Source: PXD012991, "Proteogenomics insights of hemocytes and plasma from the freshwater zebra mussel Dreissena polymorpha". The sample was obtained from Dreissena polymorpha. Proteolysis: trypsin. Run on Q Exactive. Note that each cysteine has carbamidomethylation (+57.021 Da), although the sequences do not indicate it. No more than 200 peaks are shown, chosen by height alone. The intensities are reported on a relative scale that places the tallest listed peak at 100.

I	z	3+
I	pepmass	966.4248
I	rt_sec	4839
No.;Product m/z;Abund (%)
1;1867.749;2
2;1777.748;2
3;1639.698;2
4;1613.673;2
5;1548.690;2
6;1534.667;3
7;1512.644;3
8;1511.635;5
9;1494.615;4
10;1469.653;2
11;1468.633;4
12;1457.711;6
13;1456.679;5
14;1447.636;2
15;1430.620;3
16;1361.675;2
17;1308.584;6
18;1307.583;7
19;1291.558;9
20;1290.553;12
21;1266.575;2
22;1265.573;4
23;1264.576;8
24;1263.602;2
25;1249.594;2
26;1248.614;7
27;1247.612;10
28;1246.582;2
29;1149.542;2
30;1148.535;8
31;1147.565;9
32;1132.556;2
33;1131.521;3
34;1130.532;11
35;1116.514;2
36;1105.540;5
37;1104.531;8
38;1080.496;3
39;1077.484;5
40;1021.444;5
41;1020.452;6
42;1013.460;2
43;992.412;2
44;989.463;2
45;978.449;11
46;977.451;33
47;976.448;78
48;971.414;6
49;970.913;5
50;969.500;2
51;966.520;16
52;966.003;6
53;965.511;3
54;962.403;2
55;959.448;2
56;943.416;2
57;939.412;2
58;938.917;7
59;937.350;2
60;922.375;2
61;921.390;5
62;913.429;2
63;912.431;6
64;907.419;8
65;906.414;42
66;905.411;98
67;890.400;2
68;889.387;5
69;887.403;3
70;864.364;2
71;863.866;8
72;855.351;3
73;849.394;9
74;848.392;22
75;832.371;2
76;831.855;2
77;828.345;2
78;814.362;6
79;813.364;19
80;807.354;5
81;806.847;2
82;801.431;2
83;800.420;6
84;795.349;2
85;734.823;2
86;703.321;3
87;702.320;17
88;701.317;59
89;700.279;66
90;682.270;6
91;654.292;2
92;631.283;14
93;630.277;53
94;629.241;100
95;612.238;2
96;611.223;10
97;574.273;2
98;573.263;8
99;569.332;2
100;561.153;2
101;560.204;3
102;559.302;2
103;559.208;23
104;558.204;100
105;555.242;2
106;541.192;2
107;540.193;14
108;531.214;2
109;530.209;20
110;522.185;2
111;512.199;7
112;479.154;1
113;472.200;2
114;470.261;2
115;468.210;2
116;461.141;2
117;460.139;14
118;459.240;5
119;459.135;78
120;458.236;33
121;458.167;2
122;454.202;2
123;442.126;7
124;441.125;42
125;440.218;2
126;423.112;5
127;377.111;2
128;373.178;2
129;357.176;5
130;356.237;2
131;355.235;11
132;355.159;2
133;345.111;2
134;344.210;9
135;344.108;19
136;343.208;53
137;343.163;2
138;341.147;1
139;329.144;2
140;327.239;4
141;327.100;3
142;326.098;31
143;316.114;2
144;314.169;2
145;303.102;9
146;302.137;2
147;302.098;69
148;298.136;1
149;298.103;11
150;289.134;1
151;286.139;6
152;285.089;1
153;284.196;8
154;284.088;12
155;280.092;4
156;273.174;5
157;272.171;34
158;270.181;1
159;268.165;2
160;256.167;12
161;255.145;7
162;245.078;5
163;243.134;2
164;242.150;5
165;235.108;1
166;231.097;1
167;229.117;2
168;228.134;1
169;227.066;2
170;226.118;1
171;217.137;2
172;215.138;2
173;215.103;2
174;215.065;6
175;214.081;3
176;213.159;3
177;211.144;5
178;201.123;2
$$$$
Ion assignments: 272.171: y2, 343.208: y3, 458.236: y4, 573.263: y5, 701.317: y7, 848.392: y8, 905.411: y9, 976.448: y10, 1264.576: y12, 255.145: y2-17, 887.403: y9-18, 1131.521: y23-17^2, 242.150: VAA internal, 256.167: AAL internal, 284.196: ALV internal, 302.098: DDA internal, 314.169: VVD internal, 329.144: VDN internal, 355.235: VAAL internal, 273.174: y2+i, 303.102: DDA internal+i, 344.210: y3+i, 356.237: VAAL internal+i, 459.240: y4+i, 702.320: y7+i, 703.321: y7+2i, 849.394: y8+i, 906.414: y9+i, 907.419: y9+2i, 977.451: y10+i, 978.449: y10+2i, 1265.573: y12+i, 1266.575: y12+2i
Possible peptides:
- CDDEVAALVVDNGSGMCKAGFAGDDAPR, probability 90%
Error: +3.4 ppm | Share of listed intensity explained: 39% | Backbone bonds with an ion: 9 of 27 | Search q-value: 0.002 | From protein: Actin (DPMN_146333, A0A9D4F5N1) | Residues: 2-29 | Neutral mass: 2896.253 Da | Order not shown by the fragments: C1-M16, C17-K18, A22-G23, P27-R28